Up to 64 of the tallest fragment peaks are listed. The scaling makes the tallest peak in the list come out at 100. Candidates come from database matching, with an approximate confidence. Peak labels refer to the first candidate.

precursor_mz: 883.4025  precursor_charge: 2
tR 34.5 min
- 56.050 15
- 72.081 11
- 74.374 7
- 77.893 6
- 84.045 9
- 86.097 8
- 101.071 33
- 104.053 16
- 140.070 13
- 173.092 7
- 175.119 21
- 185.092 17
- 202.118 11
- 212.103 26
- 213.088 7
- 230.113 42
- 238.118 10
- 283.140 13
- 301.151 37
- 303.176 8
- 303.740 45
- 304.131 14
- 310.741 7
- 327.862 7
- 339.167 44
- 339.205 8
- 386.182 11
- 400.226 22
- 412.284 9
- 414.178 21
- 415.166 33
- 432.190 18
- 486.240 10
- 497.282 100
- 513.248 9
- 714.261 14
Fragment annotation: 175.119 [y1 +R], 303.176 [y3 +GA], 400.226 [y4 +P], 497.282 [y5 +P], 230.113 [b2 +QT], 301.151 [b3 +A], 432.190 [b4 +M], 212.103 [b2-H2O], 213.088 [b2-NH3], 283.140 [b3-H2O], 414.178 [b4-H2O], 415.166 [b4-NH3], 513.248 [b5-H2O], 101.071 [a1], 202.118 [a2], 173.092 [internal TA], 304.131 [internal TAM], 72.081 [immonium V], 84.045 [immonium E-H2O], 104.053 [immonium M]
What it could be:
1. QTAMVYGQM(ox)NEPPGAR | 90%
Modifications: oxidation on M9
Calculated mass: 1764.7923 Da
Precursor error: -1.1 ppm
Explained intensity: 66%
Backbone bonds with an ion: 7 of 15
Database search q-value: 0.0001
Source protein: ATP synthase subunit beta (atpD, A0A3F3H0Q5)
Protein positions: 205-220

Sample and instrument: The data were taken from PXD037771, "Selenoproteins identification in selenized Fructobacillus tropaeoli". This sample is of Fructobacillus tropaeoli origin. Sample details: strain: CRL 2034; material: cell-free extract; medium: MRSf; time: 24 h growth; extract: size-exclusion chromatography selenium peak fraction, trypsin digest. Enzyme used for proteolysis: trypsin. Spectra from Q Exactive HF, fragmentation method HCD.